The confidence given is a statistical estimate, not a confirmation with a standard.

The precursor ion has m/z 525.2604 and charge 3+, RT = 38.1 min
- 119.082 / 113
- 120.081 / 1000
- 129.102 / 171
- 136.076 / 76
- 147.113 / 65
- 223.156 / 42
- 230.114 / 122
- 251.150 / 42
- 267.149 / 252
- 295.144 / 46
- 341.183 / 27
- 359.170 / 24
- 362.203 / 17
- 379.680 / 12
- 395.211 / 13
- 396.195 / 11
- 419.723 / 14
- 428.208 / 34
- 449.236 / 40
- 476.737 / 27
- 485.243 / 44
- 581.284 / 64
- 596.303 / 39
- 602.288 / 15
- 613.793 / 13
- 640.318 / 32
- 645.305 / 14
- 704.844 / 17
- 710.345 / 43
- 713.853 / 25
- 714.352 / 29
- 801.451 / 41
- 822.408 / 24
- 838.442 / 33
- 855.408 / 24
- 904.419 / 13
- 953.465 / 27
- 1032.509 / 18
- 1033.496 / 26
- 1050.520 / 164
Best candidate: FFTQPDKNFSNTK
Probability correct: 99%
Other contenders: none
Calculated mass: 1572.7573 Da | Explained intensity: 80% | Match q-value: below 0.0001 | Protein: Sister chromatid cohesion protein PDS5 homolog B (Pds5b, Q4VA53) | Residues: 1097-1109 | Organism: Mus musculus | Order not fixed by the main ion series: N11-T12
Peak labels: 147.113 [y1]; 362.203 [y3]; 449.236 [y4]; 596.303 [y5]; 710.345 [y6]; 838.442 [y7]; 419.723 [y7(2+)]; 953.465 [y8]; 1050.520 [y9]; 640.318 [y11(2+)]; 713.853 [y12(2+)]; 295.144 [b2]; 396.195 [b3]; 129.102 [y1-H2O]; 1032.509 [y9-H2O]; 1033.496 [y9-NH3]; 581.284 [y10-NH3(2+)]; 704.844 [y12-H2O(2+)]; 267.149 [a2]; 230.114 [TQ internal]; 341.183 [PDK internal]; 120.081 [F immonium]; 714.352 [y12(2+) iso1]

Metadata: Derived from Mus musculus. Experimental condition: material: nuclear extract; extract: GFP-trap immunoprecipitate. Digestion: trypsin. Instrument: Q Exactive HF-X; fragmentation: HCD.